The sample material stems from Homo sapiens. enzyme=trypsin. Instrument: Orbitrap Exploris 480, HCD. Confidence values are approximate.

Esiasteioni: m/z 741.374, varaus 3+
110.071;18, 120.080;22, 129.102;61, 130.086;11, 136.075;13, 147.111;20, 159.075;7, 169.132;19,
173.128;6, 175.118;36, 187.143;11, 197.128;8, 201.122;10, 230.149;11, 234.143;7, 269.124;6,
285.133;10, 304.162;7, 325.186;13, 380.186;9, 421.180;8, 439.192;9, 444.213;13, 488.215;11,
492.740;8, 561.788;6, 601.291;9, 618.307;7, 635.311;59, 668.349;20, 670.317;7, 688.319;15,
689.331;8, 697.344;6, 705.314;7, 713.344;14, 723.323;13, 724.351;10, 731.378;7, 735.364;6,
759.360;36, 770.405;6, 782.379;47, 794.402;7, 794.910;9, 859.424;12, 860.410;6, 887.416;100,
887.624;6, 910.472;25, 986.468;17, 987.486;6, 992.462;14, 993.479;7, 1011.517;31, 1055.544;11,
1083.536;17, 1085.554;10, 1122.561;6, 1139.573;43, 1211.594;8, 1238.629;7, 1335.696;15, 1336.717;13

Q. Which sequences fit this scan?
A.
1. SREDLSAQPVQTKFPAYER [99%]

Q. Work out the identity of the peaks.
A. [(120.080, "imm F"), (136.075, "imm Y"), (159.075, "internal-SA"), (169.132, "internal-PV-CO"), (173.128, "internal-LS-CO"), (175.118, "y(1)+"), (197.128, "internal-PV"), (201.122, "internal-LS"), (230.149, "internal-TK"), (304.162, "y(2)+"), (325.186, "internal-QPV"), (380.186, "b(7)++"), (444.213, "b(8)++"), (488.215, "b(4)+"), (492.740, "b(9)++"), (561.788, "y(9)-NH3++"), (601.291, "b(5)+"), (635.311, "y(5)+"), (668.349, "y(11)++"), (670.317, "b(6)-H2O+"), (688.319, "b(6)+"), (735.364, "prec-H2O+++"), (759.360, "b(7)+"), (782.379, "y(6)+"), (794.402, "b(14)++"), (794.910, "b(14)++ iso1"), (859.424, "a(8)+"), (887.416, "b(8)+"), (910.472, "y(7)+"), (1011.517, "y(8)+"), (1055.544, "a(10)+"), (1083.536, "b(10)+"), (1122.561, "y(9)-NH3+"), (1139.573, "y(9)+"), (1211.594, "b(11)+"), (1238.629, "y(10)+"), (1335.696, "y(11)+")]

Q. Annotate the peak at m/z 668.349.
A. The peak at m/z 668.349 comes from y(11)++, that is, the last 11 residues (PVQTKFPAYER), charge 2+.

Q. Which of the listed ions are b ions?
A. b4, b5, b6, b7, b8, b9, b10, b11 and b14.

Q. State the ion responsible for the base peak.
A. The ion at m/z 887.416 is b(8)+, corresponding to the first 8 residues (SREDLSAQ), charge 1+.